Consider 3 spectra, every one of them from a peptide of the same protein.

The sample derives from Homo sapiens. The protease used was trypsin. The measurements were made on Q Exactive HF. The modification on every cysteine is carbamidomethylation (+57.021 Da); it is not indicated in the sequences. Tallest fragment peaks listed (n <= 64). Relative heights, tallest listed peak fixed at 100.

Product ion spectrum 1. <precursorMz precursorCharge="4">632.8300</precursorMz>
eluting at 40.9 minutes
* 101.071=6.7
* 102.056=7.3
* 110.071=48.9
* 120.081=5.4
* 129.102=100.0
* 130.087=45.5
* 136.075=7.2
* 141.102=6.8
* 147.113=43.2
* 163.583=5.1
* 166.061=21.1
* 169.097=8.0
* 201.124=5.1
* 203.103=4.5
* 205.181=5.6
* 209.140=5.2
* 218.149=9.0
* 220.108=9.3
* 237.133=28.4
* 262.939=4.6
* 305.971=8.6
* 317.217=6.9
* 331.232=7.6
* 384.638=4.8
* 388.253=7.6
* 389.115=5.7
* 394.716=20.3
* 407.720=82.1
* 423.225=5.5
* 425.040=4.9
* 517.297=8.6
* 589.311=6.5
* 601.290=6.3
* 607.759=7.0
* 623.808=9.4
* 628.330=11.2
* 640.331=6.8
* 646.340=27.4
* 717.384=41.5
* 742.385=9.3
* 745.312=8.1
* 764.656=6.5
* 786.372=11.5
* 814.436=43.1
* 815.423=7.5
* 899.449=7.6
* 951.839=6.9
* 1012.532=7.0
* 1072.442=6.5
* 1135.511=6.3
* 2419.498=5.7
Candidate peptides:
1) AGSEQKGQIIKDIDSGSPAEEAGLK, fairly high, 90%
Identified fragments:
- a2, 101.071
- E immonium, 102.056
- y1-18, 129.102
- y1-17, 130.087
- int. PA-28, 141.102
- y1, 147.113
- int. PA, 169.097
- y3, 317.217
- y4, 388.253
- y8^2+, 407.720
- y5, 517.297
- b6, 601.290
- b12^2+, 628.330
- y6, 646.340
- y7, 717.384
- b14^2+, 742.385
- b8, 786.372
- y8, 814.436
- y16^2+, 815.423
- b9, 899.449
- b10, 1012.532

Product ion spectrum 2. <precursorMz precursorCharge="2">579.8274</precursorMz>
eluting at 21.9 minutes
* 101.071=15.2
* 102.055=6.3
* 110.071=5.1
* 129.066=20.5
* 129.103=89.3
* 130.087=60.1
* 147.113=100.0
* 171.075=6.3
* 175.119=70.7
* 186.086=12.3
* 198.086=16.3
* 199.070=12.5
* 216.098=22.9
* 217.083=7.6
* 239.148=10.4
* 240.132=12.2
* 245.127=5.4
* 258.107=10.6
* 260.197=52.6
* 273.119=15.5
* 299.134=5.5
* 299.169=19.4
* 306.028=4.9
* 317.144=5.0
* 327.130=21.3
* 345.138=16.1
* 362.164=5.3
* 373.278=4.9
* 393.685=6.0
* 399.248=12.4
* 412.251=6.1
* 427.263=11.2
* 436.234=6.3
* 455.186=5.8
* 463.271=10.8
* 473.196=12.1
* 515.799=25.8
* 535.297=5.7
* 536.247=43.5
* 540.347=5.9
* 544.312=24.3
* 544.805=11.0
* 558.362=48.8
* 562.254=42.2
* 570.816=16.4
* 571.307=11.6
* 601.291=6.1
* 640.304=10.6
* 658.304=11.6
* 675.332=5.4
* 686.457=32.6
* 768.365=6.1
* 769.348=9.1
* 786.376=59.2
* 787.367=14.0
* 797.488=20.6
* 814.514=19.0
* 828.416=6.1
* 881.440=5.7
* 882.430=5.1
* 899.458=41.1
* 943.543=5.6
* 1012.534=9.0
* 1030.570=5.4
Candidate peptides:
1) AGSEQKGQIIK, high, 99%
Identified fragments:
- a2, 101.071
- E immonium, 102.055
- b2, 129.066
- y1-18, 129.103
- y1-17, 130.087
- y1, 147.113
- int. GQ, 186.086
- b3-18, 198.086
- int. SE-18, 199.070
- b3, 216.098
- int. SE, 217.083
- int. EQ, 258.107
- y2, 260.197
- int. GQI, 299.169
- a4, 317.144
- b4-18, 327.130
- b4, 345.138
- y3, 373.278
- b8^2+, 393.685
- y7-17^2+, 399.248
- int. KGQI, 427.263
- b5-18, 455.186
- y8-18^2+, 463.271
- b5, 473.196
- y9^2+, 515.799
- y10-18^2+, 535.297
- y10^2+, 544.312
- y5, 558.362
- parent-18^2+, 570.816
- parent-17^2+, 571.307
- b6, 601.291
- b7-18, 640.304
- b7, 658.304
- y6, 686.457
- b8-18, 768.365
- b8-17, 769.348
- b8, 786.376
- y7-17, 797.488
- y7, 814.514
- b9-18, 881.440
- b9-17, 882.430
- b9, 899.458
- y8, 943.543
- b10, 1012.534
- y9, 1030.570

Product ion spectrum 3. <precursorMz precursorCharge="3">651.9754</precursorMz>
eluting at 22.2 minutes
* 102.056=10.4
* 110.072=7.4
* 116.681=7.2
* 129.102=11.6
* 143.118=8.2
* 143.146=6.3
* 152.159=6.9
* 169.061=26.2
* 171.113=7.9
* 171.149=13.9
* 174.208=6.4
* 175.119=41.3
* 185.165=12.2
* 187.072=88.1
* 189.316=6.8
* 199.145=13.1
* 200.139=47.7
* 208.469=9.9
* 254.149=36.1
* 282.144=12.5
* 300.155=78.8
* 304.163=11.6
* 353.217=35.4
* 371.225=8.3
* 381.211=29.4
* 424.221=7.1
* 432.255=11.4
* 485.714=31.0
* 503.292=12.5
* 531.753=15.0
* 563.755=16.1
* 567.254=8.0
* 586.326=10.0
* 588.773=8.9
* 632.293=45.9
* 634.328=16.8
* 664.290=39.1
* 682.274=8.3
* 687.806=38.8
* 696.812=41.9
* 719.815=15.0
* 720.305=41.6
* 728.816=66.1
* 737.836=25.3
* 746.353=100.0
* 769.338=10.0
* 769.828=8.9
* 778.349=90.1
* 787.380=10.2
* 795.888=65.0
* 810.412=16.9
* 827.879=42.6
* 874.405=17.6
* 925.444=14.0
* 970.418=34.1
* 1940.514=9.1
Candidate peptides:
1) EGIVVESNHDSHM(ox)AKER, high, 98%
Identified fragments:
- a1, 102.056
- H immonium, 110.072
- int. GI-28, 143.118
- b2-18, 169.061
- int. GI, 171.113
- int. VV-28, 171.149
- y1, 175.119
- b2, 187.072
- int. VV, 199.145
- int. AK, 200.139
- b3-18, 282.144
- b3, 300.155
- y2, 304.163
- b4-18, 381.211
- y3, 432.255
- y4, 503.292
- b10-18^2+, 531.753
- y9^2+, 563.755
- y5-64, 586.326
- y11-64^2+, 632.293
- y11^2+, 664.290
- y12-64^2+, 696.812
- y12-18^2+, 719.815
- y12-17^2+, 720.305
- y12^2+, 728.816
- y13-64^2+, 746.353
- y13-18^2+, 769.338
- y13-17^2+, 769.828
- y13^2+, 778.349
- y6, 787.380
- y14-64^2+, 795.888
- b8-18, 810.412
- y14^2+, 827.879
- y7, 874.405
- y8-64, 925.444

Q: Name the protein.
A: Na(+)/H(+) exchange regulatory cofactor NHE-RF3 (PDZK1, Q5T2W1).

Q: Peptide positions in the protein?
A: AGSEQKGQIIK (259-269), AGSEQKGQIIKDIDSGSPAEEAGLK (259-283), EGIVVESNHDSHMAKER (486-502).

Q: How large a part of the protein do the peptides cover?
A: 42 out of 519 residues (8%).